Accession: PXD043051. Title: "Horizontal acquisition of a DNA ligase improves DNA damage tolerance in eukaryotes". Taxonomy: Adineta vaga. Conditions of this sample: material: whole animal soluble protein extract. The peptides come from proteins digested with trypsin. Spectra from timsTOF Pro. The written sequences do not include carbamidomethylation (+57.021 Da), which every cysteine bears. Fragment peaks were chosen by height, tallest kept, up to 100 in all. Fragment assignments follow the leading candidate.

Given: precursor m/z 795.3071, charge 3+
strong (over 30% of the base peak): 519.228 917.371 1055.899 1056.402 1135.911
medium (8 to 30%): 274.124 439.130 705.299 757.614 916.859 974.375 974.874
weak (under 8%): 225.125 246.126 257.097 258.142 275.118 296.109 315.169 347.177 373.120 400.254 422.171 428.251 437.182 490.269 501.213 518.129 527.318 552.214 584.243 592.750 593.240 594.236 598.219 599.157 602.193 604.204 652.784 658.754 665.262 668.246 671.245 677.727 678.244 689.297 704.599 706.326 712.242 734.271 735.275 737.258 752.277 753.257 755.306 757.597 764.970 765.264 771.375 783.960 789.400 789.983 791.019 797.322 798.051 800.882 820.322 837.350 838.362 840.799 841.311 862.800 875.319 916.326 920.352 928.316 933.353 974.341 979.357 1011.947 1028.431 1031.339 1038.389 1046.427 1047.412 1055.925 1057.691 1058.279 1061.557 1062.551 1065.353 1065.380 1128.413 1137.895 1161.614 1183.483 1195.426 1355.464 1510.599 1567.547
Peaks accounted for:
- y3, 422.17
- y4, 519.23
- y5, 705.30
- y6, 820.32
- y7, 917.37
- y8, 1046.43
- y9, 1183.48
- y11^2+, 755.31
- y13^2+, 916.86
- y14^2+, 974.38
- y15^2+, 1055.90
- y16^2+, 1135.91
- y16^3+, 757.61
- b2, 274.12
- b3, 437.18
- b4, 552.21
- b5, 712.24
- b6, 875.32
- b7, 1038.39
- b10^2+, 734.27
- b13^2+, 933.35
- y4-H2O, 501.21
- y8-H2O, 1028.43
- y10-NH3^2+, 665.26
- a2, 246.13
- internal PCD, 373.12
- internal CYD, 439.13
- internal YYHE, 593.24
- internal CYDC, 599.16
- internal YDCY, 602.19
- y14^2+ iso1, 974.87
- y15^2+ iso1, 1056.40
Putative peptide: ICYDCYYYHEPDWPCDK
Est. probability: 0.99
Lower-ranked matches: none in contention
PTMs: only the fixed ones; Precursor error: -1.1 ppm; Backbone bonds with an ion: 14 of 16; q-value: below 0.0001; Precursor neutral mass: 2382.899 Da